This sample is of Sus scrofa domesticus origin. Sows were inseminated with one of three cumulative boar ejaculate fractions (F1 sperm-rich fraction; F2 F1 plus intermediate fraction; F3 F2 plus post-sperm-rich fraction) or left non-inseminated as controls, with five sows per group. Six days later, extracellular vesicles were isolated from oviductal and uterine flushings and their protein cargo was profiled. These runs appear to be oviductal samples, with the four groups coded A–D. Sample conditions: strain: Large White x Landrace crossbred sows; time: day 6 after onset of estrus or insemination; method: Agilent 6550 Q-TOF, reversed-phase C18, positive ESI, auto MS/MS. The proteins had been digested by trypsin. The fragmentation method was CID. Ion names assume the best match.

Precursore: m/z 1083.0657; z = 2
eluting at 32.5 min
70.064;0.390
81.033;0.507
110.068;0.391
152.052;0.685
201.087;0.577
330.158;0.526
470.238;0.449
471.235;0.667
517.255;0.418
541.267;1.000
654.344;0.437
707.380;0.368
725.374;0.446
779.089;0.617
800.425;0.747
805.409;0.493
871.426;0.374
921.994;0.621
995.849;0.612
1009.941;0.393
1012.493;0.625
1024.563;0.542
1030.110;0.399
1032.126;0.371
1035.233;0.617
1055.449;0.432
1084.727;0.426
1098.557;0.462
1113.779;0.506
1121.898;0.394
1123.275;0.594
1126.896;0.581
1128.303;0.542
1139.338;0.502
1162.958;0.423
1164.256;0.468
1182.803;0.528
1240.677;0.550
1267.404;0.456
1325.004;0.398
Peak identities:
y6	707.380
y11	1240.677
b6	541.267
b7	654.344
b8	725.374
b11	1024.563
Proposed peptides:
1) (ac)-AAADVALASLVTGLYDVQAFK (prob. 90%)
Modified residues: acetylation on the N-terminus; Calculated monoisotopic mass: 2164.1416 Da; Error: -11.4 ppm; Explained intensity: 16%; Backbone bonds with an ion: 6 of 20; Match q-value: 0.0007; Precursor neutral mass: 2164.117 Da; Residues the ladder does not order: A1-A6, S9-L10, T12-Y15, D16-K21